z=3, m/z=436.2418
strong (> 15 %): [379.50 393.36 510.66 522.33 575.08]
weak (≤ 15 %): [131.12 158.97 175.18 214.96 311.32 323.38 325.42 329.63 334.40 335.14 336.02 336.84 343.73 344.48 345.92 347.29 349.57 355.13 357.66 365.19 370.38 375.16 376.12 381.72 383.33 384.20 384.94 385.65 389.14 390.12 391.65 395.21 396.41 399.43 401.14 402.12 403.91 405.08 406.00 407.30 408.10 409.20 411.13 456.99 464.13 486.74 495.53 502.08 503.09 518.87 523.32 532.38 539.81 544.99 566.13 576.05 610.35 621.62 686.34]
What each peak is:
- 175.18: y1 +R
- 375.16: y3 +SL
- 522.33: y4 +F
- 575.08: y9++
- 158.97: b2 +SA
- 686.34: b6
- 343.73: b6++
- 393.36: b7++ +V
- 510.66: y8++ or b9++
- 523.32: y4 iso1
Top hit: SAEERLVFSLR
Estimated probability: 99%
Mods: none
Chemical formula: C57H95N17O18
Intensity explained: 52%
Bonds covered: 5 of 10
Stretches of unproven order: S1-A2, E3-L6, S9-L10

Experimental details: Sample from Gallus gallus. Digestion: trypsin. Measurements were performed with LTQ Orbitrap Velos as the instrument. Low-resolution MS/MS; allow 0.5 m/z on fragment masses.